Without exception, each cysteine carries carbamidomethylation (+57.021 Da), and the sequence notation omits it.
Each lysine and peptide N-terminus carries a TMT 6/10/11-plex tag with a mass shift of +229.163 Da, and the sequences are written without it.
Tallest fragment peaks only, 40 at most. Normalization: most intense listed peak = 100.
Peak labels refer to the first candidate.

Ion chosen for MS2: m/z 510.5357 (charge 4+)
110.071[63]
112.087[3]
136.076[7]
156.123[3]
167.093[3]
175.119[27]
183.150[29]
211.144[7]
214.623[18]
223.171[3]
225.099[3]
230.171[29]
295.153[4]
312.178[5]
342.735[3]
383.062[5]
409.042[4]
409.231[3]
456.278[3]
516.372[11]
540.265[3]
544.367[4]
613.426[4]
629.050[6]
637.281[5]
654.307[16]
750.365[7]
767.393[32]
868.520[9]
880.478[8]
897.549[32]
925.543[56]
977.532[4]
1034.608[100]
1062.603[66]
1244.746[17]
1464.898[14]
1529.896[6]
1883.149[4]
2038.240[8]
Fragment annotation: [(175.119, "y1 +R"), (312.178, "y2 +H"), (540.265, "y4 +NN"), (654.307, "y5 +N"), (767.393, "y6 +L"), (880.478, "y7 +I"), (977.532, "y8 +P"), (868.520, "b6"), (925.543, "b7 +G"), (1062.603, "b8 +H"), (295.153, "y2-NH3"), (637.281, "y5-NH3"), (750.365, "y6-NH3"), (456.278, "b2-NH3"), (897.549, "a7"), (1034.608, "a8"), (183.150, "int. PL-CO"), (211.144, "int. PL"), (110.071, "imm(H)"), (112.087, "imm(R-NH3)"), (230.171, "tag ion")]
Possible sequences:
#1 SRPLANGHPILNNNHR (confident)
Elemental formula: C84[13C]4H144N31[15N]O24 | Error: +0.1 ppm | Bond coverage: 9 of 15 | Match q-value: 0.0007 | Protein match: Ceramide synthase 2 (CERS2, Q96G23) | Stretches of unproven order: S1-N6

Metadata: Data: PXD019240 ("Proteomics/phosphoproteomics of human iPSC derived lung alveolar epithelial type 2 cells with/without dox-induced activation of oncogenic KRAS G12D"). The biological material was derived from Homo sapiens. For digestion, trypsin was used. Instrument for these spectra: Q Exactive HF-X. Peaks come from MaxQuant's processed lists, in which most multiply charged fragments are given as 1+.